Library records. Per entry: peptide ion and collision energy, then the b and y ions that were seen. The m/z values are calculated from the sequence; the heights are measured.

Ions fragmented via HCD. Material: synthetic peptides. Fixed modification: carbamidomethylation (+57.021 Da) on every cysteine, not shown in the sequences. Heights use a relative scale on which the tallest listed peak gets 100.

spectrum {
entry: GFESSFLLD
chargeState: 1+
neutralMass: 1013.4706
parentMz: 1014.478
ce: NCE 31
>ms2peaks
(205.10,100) b2
(247.13,48) y2
(334.14,76) b3
(360.21,7) y3
(421.17,44) b4
(507.28,8) y4
(508.20,38) b5
(655.27,37) b6
(768.36,31) b7
}

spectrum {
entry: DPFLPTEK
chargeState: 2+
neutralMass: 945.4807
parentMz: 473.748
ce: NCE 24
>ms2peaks
(147.11,3) y1
(213.09,18) b2
(276.16,2) y2
(360.16,32) b3
(367.71,4) y6(2+)
(377.20,2) y3
(416.23,43) y7(2+)
(473.24,13) b4
(474.26,100) y4
(587.34,29) y5
(734.41,40) y6
}

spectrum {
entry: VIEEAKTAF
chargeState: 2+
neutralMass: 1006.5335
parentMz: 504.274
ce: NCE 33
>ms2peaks
(166.09,50) y1
(213.16,79) b2
(237.12,8) y2
(338.17,7) y3
(342.20,10) b3
(454.74,4) y8(2+)
(466.27,42) y4
(471.24,4) b4
(537.30,46) y5
(666.35,40) y6
(670.38,2) b6
(771.42,6) b7
(795.39,100) y7
(842.46,2) b8
(908.47,13) y8
}

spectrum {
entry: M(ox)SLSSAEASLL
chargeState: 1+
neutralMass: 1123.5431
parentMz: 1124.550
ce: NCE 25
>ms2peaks
(235.07,8) b2
(348.16,18) b3
(403.26,3) y4
(435.19,18) b4
(522.22,8) b5
(532.30,8) y5
(593.26,29) b6
(603.33,9) y6
(690.37,9) y7
(722.30,64) b7
(777.40,14) y8
(793.34,100) b8
(880.37,71) b9
(890.48,5) y9
(993.46,60) b10
}

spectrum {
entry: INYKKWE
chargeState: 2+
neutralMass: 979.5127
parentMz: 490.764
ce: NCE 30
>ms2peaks
(148.06,100) y1
(228.13,44) b2
(334.14,12) y2
(377.20,12) y5(2+)
(391.20,12) b3
(417.24,19) b6(2+)
(434.22,90) y6(2+)
(462.23,42) y3
(590.33,37) y4
(647.39,10) b5
(753.39,69) y5
(867.44,40) y6
}

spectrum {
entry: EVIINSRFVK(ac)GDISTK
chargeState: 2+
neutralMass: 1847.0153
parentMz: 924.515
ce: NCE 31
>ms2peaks
(147.11,43) y1
(229.12,51) b2
(248.16,43) y2
(335.19,57) y3
(342.20,22) b3
(448.28,46) y4
(563.30,6) y5
(620.33,6) y6
(700.88,7) b12(2+)
(790.43,19) y7
(810.46,22) y14(2+)
(812.46,8) b7
(1058.60,24) b9
(1228.70,23) b10
(1285.73,7) b11
(1393.74,33) y12
(1400.75,100) b12
(1506.83,10) y13
(1513.84,10) b13
(1600.87,10) b14
(1701.92,8) b15
}

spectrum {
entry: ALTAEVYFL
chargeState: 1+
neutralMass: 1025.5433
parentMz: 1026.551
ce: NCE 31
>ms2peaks
(185.13,20) b2
(279.17,31) y2
(286.18,40) b3
(357.21,28) b4
(442.23,9) y3
(486.26,100) b5
(541.30,4) y4
(585.32,46) b6
(748.39,13) b7
(895.46,4) b8
}

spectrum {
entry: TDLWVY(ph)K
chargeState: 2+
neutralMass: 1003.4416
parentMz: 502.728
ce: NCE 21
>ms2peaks
(147.11,7) y1
(217.08,56) b2
(330.17,37) b3
(390.14,19) y2
(394.69,31) y5(2+)
(452.20,1) y6(2+)
(489.21,61) y3
(516.25,14) b4
(615.31,3) b5
(675.29,100) y4
(788.37,64) y5
(903.40,9) y6
}

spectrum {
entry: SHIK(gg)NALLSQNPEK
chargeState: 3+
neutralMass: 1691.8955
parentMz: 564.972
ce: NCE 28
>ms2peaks
(147.11,4) y1
(225.10,23) b2
(338.18,10) b3
(347.69,2) b5(2+)
(351.67,3) y6(2+)
(373.21,23) y3
(383.20,13) b6(2+)
(408.22,7) y7(2+)
(439.75,19) b7(2+)
(464.76,1) y8(2+)
(487.25,12) y4
(496.29,5) b8(2+)
(539.80,2) b9(2+)
(580.32,5) b4
(615.31,11) y5
(660.85,1) b11(2+)
(678.37,3) y11(2+)
(694.36,6) b5
(702.34,96) y6
(709.38,1) b12(2+)
(734.91,4) y12(2+)
(765.40,23) b6
(815.43,100) y7
(878.48,22) b7
(928.51,13) y8
(991.57,3) b8
(999.55,2) y9
}

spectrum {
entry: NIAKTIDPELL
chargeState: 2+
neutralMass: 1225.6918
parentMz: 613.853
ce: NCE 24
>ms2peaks
(132.10,15) y1
(228.13,2) b2
(245.19,38) y2
(427.24,2) b8(2+)
(471.28,14) y4
(491.76,42) b9(2+)
(528.31,4) b5
(548.31,43) b10(2+)
(586.31,5) y5
(641.40,8) b6
(699.39,6) y6
(756.43,24) b7
(982.52,100) b9
(1095.60,17) b10
}

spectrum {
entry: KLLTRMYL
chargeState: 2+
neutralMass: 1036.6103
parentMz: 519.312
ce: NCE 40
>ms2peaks
(132.10,5) y1
(242.19,5) b2
(295.17,6) y2
(355.27,2) b3
(372.23,1) b6(2+)
(582.31,5) y4
(612.42,2) b5
(683.35,42) y5
(796.44,100) y6
(909.52,64) y7
}